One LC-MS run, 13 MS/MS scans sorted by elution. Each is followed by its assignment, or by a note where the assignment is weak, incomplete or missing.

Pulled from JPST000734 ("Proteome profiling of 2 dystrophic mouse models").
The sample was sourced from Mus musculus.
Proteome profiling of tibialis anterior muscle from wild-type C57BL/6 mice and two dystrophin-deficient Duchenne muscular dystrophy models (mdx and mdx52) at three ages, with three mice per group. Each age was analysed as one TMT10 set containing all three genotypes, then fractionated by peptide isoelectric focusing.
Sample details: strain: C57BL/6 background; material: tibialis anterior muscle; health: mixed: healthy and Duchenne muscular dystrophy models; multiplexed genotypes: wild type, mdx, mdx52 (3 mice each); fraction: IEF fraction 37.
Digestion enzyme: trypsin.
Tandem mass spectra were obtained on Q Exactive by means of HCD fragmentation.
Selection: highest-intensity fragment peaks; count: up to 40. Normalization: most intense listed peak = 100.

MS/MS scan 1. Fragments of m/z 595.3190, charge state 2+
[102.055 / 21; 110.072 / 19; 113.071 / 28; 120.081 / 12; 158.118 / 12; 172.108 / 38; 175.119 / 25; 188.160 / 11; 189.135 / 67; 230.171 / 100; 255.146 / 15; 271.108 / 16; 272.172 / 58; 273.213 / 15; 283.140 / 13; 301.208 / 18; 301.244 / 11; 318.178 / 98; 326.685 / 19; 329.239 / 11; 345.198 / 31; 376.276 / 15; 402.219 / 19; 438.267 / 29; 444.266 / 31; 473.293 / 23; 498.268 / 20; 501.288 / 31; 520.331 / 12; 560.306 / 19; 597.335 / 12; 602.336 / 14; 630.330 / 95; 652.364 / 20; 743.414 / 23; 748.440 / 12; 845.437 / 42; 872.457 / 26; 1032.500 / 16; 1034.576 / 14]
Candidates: {"[TMT6plex]-DGVEIEE[Methyl]R": 0.70, "[TMT6plex]-DGVEIEER[Methyl]": 0.20}
Organism: Mus musculus
Measured neutral mass: 1188.623 Da
Labelled peaks, taking the likeliest candidate: immonium E 102.055, y1 175.119, intact tag 230.171, y2 318.178, b1 345.198, b2 402.219, a3 473.293, b3 501.288, y4 560.306, a4 602.336, b4 630.330, b5 743.414, y7 845.437, b6 872.457

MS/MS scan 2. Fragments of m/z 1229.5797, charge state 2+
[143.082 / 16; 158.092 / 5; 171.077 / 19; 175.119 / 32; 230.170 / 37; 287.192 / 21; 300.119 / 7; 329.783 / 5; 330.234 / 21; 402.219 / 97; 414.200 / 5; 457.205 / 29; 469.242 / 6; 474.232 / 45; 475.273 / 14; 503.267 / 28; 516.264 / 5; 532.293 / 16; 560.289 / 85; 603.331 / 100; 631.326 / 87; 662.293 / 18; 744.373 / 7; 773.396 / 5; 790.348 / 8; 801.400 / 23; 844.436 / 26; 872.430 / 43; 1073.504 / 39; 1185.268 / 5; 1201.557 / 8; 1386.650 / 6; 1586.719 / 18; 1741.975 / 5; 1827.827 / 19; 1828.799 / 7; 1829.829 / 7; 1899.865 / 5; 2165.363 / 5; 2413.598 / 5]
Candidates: {"[TMT6plex]-GDTGAP[Oxidation]GAP[Oxidation]GSQGAP[Oxidation]GLQGMP[Oxidation]GER": 0.75, "something else": 0.25}
Measured neutral mass: 2457.145 Da
Labelled peaks: int(P[Oxidation]G-CO) 143.082, y1-NH3 158.092, int(P[Oxidation]G) 171.077, y1 175.119, intact tag 230.170, b1 287.192, int(P[Oxidation]GE) 300.119, b2 402.219, y4-NH3 457.205, int(P[Oxidation]GLQG) 469.242, y4 474.232, a3 475.273, b3 503.267, a4 532.293, b4 560.289, a5 603.331, b5 631.326, y6 662.293, b6 744.373, a7 773.396, y7 790.348, b7 801.400, a8 844.436, b8 872.430, y10 1073.504, y12 1201.557, y16 1586.719, y19 1827.827

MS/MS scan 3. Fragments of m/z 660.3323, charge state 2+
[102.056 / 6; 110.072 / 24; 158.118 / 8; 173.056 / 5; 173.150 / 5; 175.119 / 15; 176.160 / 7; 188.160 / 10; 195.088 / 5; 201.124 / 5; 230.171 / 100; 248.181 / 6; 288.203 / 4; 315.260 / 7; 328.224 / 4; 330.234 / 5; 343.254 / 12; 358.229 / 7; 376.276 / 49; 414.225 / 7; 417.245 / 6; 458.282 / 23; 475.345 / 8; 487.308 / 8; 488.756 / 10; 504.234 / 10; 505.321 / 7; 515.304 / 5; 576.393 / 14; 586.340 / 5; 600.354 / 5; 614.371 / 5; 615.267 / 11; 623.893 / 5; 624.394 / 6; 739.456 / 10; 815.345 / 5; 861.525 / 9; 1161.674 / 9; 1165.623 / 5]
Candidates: {"[TMT6plex]-AFEEAEK[TMT6plex] + a calcium ion in place of two protons (+37.947 Da) (site open)": 0.90}
Organism: Mus musculus
Measured neutral mass: 1318.650 Da
Labelled peaks: immonium E 102.056, intact tag 230.171, y1 376.276, y2-H2O 487.308, y2 505.321, b3 615.267, b5 815.345

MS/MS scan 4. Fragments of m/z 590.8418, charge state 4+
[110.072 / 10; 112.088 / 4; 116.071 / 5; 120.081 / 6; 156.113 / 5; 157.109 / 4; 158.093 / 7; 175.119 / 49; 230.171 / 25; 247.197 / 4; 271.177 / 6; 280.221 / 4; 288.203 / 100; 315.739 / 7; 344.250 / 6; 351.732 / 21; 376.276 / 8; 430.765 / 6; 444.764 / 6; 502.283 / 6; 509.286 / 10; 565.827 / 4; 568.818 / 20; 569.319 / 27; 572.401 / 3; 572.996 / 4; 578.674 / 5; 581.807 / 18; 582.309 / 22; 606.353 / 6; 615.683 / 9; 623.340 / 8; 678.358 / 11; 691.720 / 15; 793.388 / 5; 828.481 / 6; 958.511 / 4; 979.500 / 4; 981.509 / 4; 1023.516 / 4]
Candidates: {"[TMT6plex]-K[TMT6plex]DGEEIDK[TMT6plex]NQIN[Deamidated]IR": 0.98}
Theoretical neutral mass: 2359.3316 Da
Organism: Mus musculus
Measured neutral mass: 2359.338 Da
Residues the ladder does not order: K1-D2, G3-E4, K8-N9, I11-N12
Labelled peaks: immonium R-NH3 112.088, y1-H2O 157.109, y1-NH3 158.093, y1 175.119, intact tag 230.171, y2-NH3 271.177, y2 288.203, b2^2 351.732, b4^2 444.764, b5^2 509.286, b6^2 565.827, b9^3 572.996, b10^3 615.683, b7^2 623.340, b12^3 691.720

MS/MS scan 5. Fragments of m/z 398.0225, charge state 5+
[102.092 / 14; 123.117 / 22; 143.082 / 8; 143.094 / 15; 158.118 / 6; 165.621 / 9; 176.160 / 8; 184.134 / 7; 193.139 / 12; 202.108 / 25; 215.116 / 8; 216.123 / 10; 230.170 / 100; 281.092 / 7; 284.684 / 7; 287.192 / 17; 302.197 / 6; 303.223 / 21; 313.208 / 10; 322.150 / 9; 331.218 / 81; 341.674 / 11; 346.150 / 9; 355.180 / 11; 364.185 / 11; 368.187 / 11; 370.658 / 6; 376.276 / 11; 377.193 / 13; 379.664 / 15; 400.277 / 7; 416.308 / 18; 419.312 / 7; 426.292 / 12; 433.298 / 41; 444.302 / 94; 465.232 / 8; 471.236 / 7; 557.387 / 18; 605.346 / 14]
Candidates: {"[TMT6plex]-TLLAAGDK[TMT6plex]DGDGK[TMT6plex], carrying a calcium ion in place of two protons (+37.947 Da) at an undetermined site": 0.90}
Organism: Mus musculus
Measured neutral mass: 1985.076 Da
Labelled peaks: int(AA) 143.082, intact tag 230.170, a1 303.223, b1 331.218, y5-H2O^2 370.658, y1 376.276, y5^2 379.664, a2 416.308, b2-H2O 426.292, y2 433.298, b2 444.302, b3 557.387, y4 605.346

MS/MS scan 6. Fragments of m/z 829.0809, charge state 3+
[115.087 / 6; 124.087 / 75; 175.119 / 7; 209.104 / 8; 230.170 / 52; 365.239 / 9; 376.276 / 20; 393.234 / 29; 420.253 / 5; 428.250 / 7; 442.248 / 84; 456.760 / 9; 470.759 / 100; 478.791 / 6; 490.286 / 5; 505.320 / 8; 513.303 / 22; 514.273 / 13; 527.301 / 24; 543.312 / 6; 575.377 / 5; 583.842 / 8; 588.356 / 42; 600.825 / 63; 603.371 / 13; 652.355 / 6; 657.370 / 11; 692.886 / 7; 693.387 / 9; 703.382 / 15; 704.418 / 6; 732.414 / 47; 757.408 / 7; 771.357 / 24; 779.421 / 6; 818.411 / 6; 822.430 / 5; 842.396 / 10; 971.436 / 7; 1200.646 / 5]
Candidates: {"[TMT6plex]-IRESIQEDLAEEAPC[Carbamidomethyl]PQGGR via the M+1 peak": 0.90}
Theoretical neutral mass: 2483.2277 Da
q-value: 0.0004
Organism: Mus musculus
Measured neutral mass: 2484.221 Da (M+1 peak)
Residues the ladder does not order: I1-Q6, P14-C15, P16-G19
Labelled peaks: y1 175.119, intact tag 230.170, b6^2 478.791, y5 514.273, b7^2 543.312, b8^2 600.825, b9^2 657.370, b10^2 692.886, b10^2 M+1 693.387, b11^2 757.408, y7 771.357, y8 842.396, y9 971.436, b8 1200.646

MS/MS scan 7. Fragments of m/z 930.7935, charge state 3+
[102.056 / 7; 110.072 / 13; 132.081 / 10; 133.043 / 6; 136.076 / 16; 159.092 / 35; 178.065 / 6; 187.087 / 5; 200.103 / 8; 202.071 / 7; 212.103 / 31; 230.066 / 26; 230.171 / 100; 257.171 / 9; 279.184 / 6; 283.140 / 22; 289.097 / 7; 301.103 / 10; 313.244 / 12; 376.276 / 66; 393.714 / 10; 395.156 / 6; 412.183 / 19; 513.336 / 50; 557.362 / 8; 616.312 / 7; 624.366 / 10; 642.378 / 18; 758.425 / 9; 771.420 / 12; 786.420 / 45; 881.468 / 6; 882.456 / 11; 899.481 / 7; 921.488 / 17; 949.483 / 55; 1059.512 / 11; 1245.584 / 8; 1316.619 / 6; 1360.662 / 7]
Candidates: {"[TMT6plex]-EAQK[Succinyl]YPNAELAWC[Carbamidomethyl]QEEHK[TMT6plex] via the M+1 peak": 0.90}
Theoretical neutral mass: 2788.3532 Da
Organism: Mus musculus
Measured neutral mass: 2789.359 Da (M+1 peak)
Residues the ladder does not order: E1-K4, P6-A8
Labelled peaks: immonium E 102.056, immonium H 110.072, immonium C(cam) 133.043, immonium Y 136.076, immonium W 159.092, int(AQ) 200.103, int(PN) 212.103, intact tag 230.171, y2^2 257.171, int(PNA) 283.140, int(C[Carbamidomethyl]Q) 289.097, y1 376.276, b4^2 393.714, int(PNAE) 412.183, y2 513.336, b8^2 616.312, y3-H2O 624.366, y3 642.378, a4 758.425, y4 771.420, b4 786.420, y5-H2O 881.468, y5-NH3 882.456, y5 899.481, a5 921.488, b5 949.483, y6 1059.512, y7 1245.584, y8 1316.619, b9 1360.662

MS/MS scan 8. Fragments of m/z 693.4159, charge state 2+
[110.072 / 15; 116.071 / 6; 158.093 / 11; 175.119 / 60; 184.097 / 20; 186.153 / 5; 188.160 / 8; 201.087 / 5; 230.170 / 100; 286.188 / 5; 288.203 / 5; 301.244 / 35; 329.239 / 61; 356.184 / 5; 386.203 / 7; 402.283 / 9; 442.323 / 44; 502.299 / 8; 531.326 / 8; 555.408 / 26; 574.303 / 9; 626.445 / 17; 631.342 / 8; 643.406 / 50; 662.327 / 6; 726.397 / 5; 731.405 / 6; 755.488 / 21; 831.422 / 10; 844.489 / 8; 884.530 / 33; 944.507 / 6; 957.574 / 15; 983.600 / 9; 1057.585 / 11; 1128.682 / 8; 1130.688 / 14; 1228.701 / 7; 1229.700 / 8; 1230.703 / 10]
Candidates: {"[TMT6plex]-VLIAEEVK[Succinyl]R": 0.90}
Theoretical neutral mass: 1384.8129 Da
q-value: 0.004
Organism: Mus musculus
Measured neutral mass: 1384.817 Da
Residues the ladder does not order: none
Labelled peaks: y1-NH3 158.093, y1 175.119, int(AE) 201.087, intact tag 230.170, a1 301.244, b1 329.239, y2-NH3 386.203, b2 442.323, y3 502.299, b3 555.408, b4 626.445, y4 631.342, b5 755.488, y6 831.422, b6 884.530, y7 944.507, b7 983.600, y8 1057.585

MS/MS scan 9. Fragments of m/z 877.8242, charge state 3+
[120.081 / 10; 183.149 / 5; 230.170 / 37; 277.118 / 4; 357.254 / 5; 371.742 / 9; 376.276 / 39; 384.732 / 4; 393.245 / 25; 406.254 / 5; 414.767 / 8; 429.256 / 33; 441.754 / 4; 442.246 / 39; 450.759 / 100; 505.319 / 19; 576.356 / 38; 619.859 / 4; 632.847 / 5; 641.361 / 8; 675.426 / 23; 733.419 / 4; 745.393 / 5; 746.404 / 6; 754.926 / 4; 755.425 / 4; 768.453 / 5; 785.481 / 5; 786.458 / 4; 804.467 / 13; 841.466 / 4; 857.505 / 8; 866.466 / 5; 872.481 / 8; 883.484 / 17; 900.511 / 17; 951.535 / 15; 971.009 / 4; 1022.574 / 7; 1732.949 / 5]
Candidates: {"LRK[TMT6plex]DDPVTNLNNAFEVAEK[TMT6plex]": 0.99}
Theoretical neutral mass: 2630.4434 Da
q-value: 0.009
Organism: Mus musculus
Measured neutral mass: 2630.451 Da
Residues the ladder does not order: L1-D4, P6-N12
Labelled peaks: immonium F 120.081, intact tag 230.170, b4^2 371.742, y1 376.276, b5^2 429.256, y2 505.319, y3 576.356, y4 675.426, y5-H2O 786.458, y5 804.467, b5 857.505, y6 951.535, y7 1022.574

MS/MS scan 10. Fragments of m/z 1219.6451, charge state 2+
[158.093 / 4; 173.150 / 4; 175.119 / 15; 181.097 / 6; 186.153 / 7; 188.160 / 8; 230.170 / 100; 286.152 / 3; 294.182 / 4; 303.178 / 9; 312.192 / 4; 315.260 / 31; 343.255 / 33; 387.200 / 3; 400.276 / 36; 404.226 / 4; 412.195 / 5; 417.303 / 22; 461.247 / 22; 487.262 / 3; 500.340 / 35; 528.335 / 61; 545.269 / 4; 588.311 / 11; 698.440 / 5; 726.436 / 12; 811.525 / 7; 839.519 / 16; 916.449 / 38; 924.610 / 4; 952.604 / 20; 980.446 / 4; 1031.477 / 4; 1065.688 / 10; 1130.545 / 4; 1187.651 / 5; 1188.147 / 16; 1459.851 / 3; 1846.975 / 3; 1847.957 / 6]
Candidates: no confident match
Measured neutral mass: 2437.276 Da

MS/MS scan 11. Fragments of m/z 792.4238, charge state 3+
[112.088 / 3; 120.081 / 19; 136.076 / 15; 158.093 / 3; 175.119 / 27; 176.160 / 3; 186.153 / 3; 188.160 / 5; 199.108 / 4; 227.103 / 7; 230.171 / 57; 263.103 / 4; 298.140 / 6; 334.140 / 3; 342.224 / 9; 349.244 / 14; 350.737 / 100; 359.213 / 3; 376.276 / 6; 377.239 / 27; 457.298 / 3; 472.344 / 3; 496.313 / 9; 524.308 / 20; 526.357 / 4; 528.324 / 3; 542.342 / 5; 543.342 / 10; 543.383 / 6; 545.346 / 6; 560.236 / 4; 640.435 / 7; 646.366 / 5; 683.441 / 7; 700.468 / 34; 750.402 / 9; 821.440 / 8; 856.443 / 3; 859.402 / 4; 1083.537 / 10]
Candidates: {"[TMT6plex]-FFPEAFDYAELDPAK[TMT6plex]R via the M+1 peak": 0.90}
Theoretical neutral mass: 2373.2411 Da
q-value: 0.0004
Organism: Mus musculus
Measured neutral mass: 2374.250 Da (M+1 peak)
Residues the ladder does not order: P3-E4, F6-D7, Y8-D12, P13-K15
Labelled peaks: immonium R-NH3 112.088, immonium F 120.081, immonium Y 136.076, y1-NH3 158.093, y1 175.119, int(PE-CO) 199.108, int(PE) 227.103, intact tag 230.171, int(FD) 263.103, int(PEA) 298.140, int(AFD) 334.140, y4-NH3^2 342.224, a1 349.244, y4^2 350.737, b1 377.239, a2 496.313, b2 524.308, int(PAK[TMT6plex]) 526.357, int(PEAFD) 560.236, y9^2 646.366, y4-NH3 683.441, y4 700.468, b4 750.402, b5 821.440, b7 1083.537

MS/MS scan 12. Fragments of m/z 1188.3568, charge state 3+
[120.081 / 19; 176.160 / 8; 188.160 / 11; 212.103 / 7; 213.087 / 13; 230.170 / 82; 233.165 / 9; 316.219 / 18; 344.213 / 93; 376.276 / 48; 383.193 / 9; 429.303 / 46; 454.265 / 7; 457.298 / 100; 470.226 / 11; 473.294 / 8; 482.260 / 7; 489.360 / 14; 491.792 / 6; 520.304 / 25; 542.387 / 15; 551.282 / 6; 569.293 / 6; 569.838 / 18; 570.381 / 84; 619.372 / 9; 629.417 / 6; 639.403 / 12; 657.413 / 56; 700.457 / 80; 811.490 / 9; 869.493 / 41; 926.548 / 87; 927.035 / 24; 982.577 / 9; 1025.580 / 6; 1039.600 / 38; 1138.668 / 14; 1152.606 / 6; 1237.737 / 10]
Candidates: {"[TMT6plex]-NLISPDLGVVFLNVPENLK[TMT6plex]DPEPNIK[TMT6plex] via the M+1 peak": 0.65, "[TMT6plex]-NLISPDLGVVFLNVPEN[Deamidated]LK[TMT6plex]DPEPNIK[TMT6plex]": 0.20, "something else": 0.15}
Organism: Mus musculus
Measured neutral mass: 3562.049 Da (M+1 peak)
Labelled peaks, taking the likeliest candidate: immonium F 120.081, int(PN) 212.103, int(PD) 213.087, intact tag 230.170, a1 316.219, b1 344.213, y1 376.276, int(PDLG) 383.193, a2 429.303, b2 457.298, int(K[TMT6plex]D) 473.294, int(PDLGV) 482.260, y2 489.360, a3 542.387, int(PEPNI) 551.282, b3 570.381, a4 629.417, b4-H2O 639.403, b4 657.413, y4 700.457, y5-H2O 811.490, b6 869.493, y6 926.548, b7 982.577, b8 1039.600, b9 1138.668, b10 1237.737

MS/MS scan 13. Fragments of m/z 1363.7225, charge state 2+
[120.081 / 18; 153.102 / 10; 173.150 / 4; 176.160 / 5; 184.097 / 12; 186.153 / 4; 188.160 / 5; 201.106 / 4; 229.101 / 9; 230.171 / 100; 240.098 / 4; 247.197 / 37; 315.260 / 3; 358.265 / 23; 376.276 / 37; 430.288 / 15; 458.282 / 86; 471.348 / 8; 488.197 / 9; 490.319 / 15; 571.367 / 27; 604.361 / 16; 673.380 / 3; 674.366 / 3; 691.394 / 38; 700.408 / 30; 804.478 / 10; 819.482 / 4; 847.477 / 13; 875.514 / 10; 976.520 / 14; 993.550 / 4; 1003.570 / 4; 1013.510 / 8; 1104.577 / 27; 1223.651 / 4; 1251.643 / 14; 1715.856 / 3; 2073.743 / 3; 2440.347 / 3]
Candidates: {"[TMT6plex]-K[Succinyl]IEFEQFLPMMQAISNNK[TMT6plex]": 0.90}
Theoretical neutral mass: 2725.4225 Da
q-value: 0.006
Organism: Mus musculus
Measured neutral mass: 2725.430 Da
Residues the ladder does not order: L8-M11
Labelled peaks: immonium F 120.081, int(PM-CO) 201.106, int(PM) 229.101, intact tag 230.171, y1-H2O 358.265, y1 376.276, a1 430.288, b1 458.282, int(PMMQ) 488.197, y2 490.319, b2 571.367, y3 604.361, y4-H2O 673.380, y4-NH3 674.366, y4 691.394, b3 700.408, y5 804.478, a4 819.482, b4 847.477, y6 875.514, b5 976.520, y7 1003.570, b6 1104.577, a7 1223.651, b7 1251.643